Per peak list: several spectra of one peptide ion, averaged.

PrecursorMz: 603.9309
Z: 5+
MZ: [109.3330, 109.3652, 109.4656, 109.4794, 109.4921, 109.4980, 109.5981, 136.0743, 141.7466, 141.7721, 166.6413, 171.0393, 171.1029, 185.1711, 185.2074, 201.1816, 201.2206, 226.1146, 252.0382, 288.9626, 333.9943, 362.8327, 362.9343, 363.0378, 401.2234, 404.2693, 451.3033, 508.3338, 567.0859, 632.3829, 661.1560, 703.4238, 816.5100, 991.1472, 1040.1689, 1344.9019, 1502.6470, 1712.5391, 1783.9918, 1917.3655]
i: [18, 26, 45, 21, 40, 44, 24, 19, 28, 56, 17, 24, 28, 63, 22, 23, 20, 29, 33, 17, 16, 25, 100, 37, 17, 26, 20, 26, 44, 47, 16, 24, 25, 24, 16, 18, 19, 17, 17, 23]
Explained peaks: 451.3033 is y1 +K[iTRAQ8plex] | 508.3338 is y2 +G | 404.2693 is b1 +[iTRAQ8plex]-V | 632.3829 is b3 +LD | 703.4238 is b4 +A | 816.5100 is b5 +L
First choice: [iTRAQ8plex]-VLDALFPSVLGGTC[Carbamidomethyl]AIPGAFGC[Carbamidomethyl]GK[iTRAQ8plex], strong
Formula: C122[13C]14H219N33[15N]2O37S2 | Matched intensity: 15% | Cleavages seen: 6 of 23 | From protein: V-type proton ATPase catalytic subunit A (VHA-A, O23654) | Protein's organism: Arabidopsis thaliana | Order not shown by the fragments: L2-D3, F6-C22

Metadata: The sample was taken from Arabidopsis thaliana. Fragment ions were generated by HCD.